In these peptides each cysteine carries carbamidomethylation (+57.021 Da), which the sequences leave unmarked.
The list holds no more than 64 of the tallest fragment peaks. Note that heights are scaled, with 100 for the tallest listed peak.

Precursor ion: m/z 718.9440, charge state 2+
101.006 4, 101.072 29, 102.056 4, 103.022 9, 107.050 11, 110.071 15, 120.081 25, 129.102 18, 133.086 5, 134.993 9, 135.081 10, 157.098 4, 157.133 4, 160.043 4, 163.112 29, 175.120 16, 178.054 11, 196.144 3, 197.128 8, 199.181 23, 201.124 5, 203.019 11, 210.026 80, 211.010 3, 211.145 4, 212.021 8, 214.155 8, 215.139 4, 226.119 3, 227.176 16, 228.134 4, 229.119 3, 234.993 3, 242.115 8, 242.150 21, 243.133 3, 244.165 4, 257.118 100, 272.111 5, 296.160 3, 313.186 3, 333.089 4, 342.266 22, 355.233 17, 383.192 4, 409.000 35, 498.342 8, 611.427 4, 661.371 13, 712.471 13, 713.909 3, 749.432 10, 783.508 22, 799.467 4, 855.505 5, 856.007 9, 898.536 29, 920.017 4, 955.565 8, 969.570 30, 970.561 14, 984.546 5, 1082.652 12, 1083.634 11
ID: LLQLADATLPLLR (almost certain, 99%)
Calculated mass: 1435.8762 Da | Precursor mass error: -1.9 ppm | Share of listed intensity explained: 27% | Order taken from the database: P10-L12
Fragment annotation: 175.12: y1, 498.34: y4, 611.43: y5, 712.47: y6, 783.51: y7, 898.54: y8, 969.57: y9, 1082.65: y10, 227.18: b2, 355.23: b3, 199.18: a2, 313.19: internal QLA, 101.07: imm. Q

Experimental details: The peptides come from proteins digested with trypsin. Mass spectrometer Q Exactive HF, fragmentation HCD.